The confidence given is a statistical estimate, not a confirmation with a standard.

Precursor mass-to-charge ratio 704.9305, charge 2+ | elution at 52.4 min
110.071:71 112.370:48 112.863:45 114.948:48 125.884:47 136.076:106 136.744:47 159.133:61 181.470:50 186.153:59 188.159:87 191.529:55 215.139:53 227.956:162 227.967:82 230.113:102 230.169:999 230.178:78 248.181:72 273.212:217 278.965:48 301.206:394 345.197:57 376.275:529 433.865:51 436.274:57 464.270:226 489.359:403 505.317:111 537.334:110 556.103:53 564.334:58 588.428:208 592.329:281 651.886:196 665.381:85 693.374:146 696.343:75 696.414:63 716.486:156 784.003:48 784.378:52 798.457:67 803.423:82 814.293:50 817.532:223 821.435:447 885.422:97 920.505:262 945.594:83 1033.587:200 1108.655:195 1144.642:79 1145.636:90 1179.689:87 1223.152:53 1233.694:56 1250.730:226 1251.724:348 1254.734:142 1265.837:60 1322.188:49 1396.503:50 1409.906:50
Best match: (+229.16)-AYQTQVLK(+229.16)
How sure: firm
Next best: nothing close
Modified residues: a TMT 6/10/11-plex tag on the N-terminus and a TMT 6/10/11-plex tag on K8 | Monoisotopic mass: 1407.8491 Da | Cleavages seen: 7 of 7 | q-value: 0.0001 | Order not shown by the fragments: none
Ions assigned:
immonium Y: 136.076
internal-QT: 230.113
whole tag: 230.169
a1: 273.212
b1: 301.206
y1: 376.275
a2: 436.274
b2: 464.270
y2: 489.359
a3: 564.334
y3: 588.428
b3: 592.329
a4: 665.381
b4: 693.374
precursor-NH3++: 696.414
y4: 716.486
b5-H2O: 803.423
y5: 817.532
b5: 821.435
b6: 920.505
y6: 945.594
b7: 1033.587
y7: 1108.655

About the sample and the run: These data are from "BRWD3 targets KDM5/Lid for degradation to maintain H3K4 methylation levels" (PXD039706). The sample originates from Drosophila melanogaster. Recorded for this sample: material: embryos; time: 18-24 h after egg laying; extract: anti-HA immunoprecipitation; mixed conditions: BRWD3-HA IP and Oregon-R control IP, 3 replicates each. enzyme=trypsin. Instrument: Orbitrap Fusion (fragmentation by HCD).